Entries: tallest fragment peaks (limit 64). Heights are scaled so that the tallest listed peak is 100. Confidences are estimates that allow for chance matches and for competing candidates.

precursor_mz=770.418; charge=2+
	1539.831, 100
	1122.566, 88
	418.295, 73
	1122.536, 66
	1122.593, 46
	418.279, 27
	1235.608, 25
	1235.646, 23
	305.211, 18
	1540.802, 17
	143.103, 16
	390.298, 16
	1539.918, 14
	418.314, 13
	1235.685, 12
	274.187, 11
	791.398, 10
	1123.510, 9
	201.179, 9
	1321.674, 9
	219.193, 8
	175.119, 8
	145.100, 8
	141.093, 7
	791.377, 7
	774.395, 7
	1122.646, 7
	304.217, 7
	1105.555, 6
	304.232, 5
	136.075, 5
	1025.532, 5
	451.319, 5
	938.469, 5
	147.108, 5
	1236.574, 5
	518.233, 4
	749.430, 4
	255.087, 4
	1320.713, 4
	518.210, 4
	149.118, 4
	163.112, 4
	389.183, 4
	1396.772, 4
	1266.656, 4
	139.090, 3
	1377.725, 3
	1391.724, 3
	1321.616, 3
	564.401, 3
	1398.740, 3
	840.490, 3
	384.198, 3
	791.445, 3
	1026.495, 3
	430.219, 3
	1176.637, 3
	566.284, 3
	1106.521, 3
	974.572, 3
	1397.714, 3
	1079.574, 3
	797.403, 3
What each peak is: 175.119 is y(1) +R, 274.187 is y(2) +V, 566.284 is y(4) +YE, 791.398 is y(6) +PQ, 938.469 is y(7) +F, 1122.566 is y(9) +PS, 418.295 is b(1) +(itraq8)-L, 974.572 is b(6), 1266.656 is b(8) +YE, 390.298 is a(1), 389.183 is internal PQY, 136.075 is imm. Y, 305.211 is whole tag
Call: (itraq8)-LPSFPQYEVR [99%]
Chemical formula: C65[13C]7H110N17[15N]O19
Monoisotopic mass: 1538.8400 Da
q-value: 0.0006
Protein: Metalloenzyme domain-containing protein (Ahy_A04g017392, A0A445DAV0)
Residues: 141-150
Protein's organism: Arachis hypogaea
Precursor neutral mass: 1538.821 Da

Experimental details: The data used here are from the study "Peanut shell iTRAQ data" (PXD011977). Organism(s): Arachis hypogaea. The sample: run type: fraction series; material: shell; extract: high-pH reversed-phase peptide fraction; itraq channels: mixed treatment conditions. The digest was prepared with trypsin. Acquisition instrument: TripleTOF 5600.